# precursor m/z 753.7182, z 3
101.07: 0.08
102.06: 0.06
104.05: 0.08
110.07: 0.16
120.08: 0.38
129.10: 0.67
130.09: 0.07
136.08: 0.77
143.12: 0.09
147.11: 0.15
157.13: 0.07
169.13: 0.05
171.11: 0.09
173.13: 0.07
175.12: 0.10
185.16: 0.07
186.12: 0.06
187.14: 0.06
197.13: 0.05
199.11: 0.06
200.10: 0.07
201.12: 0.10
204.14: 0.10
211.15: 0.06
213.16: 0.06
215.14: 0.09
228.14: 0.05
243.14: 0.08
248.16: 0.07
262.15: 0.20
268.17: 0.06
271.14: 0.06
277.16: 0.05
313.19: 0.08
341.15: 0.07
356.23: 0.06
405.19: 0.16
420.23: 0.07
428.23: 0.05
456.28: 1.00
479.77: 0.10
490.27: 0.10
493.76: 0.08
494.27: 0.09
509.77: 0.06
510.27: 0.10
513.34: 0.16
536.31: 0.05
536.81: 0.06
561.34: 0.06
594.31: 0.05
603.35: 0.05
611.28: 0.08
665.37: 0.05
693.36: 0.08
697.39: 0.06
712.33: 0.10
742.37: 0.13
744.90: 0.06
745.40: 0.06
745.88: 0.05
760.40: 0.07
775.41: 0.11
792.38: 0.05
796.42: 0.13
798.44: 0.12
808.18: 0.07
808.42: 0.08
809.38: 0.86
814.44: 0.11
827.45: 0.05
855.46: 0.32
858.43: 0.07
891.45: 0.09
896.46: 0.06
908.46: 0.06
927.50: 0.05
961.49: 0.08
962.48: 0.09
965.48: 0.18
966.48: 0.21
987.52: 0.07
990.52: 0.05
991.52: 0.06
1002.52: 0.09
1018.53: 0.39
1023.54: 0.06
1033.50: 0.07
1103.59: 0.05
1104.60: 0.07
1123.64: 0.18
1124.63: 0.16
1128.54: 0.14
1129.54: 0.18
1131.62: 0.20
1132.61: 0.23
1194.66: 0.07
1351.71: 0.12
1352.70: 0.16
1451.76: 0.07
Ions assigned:
mz,ion
175.12,y1
262.15,y2
611.28,y5
712.33,y6
809.38,y7
405.19,y7^2+
908.46,y8
965.48,y9
1128.54,y10
742.37,b6
855.46,b7
428.23,b7^2+
1018.53,b8
509.77,b8^2+
1131.62,b9
1351.71,b11
120.08,b2-NH3^2+
990.52,a8
102.06,imm. E
136.08,imm. Y
966.48,y9 13C
1132.61,b9 13C
1352.70,b11 13C
Proposed sequence: RVVEEELYIYGVPTSFDSR
Confidence: 99%
PTMs: none
Formula: C102H155N25O33
Monoisotopic mass: 2258.1219 Da
Backbone bonds with an ion: 11 of 18
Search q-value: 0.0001
Protein: Ribose-5-phosphate isomerase A (rpiA, Q6LY04)
Species: Methanococcus maripaludis
Neutral mass: 2258.133 Da

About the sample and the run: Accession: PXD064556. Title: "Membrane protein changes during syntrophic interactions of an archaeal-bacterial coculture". Species listed for the study: Nitratidesulfovibrio vulgaris str. Hildenborough and Methanococcus maripaludis S2. Conditions of this sample: treatment: monoculture; material: whole cells; medium: CCMA medium, anaerobic, 37 °C; time: stationary phase. Enzymatic digestion was performed using trypsin. Spectra from Orbitrap Exploris 480, fragmentation method HCD.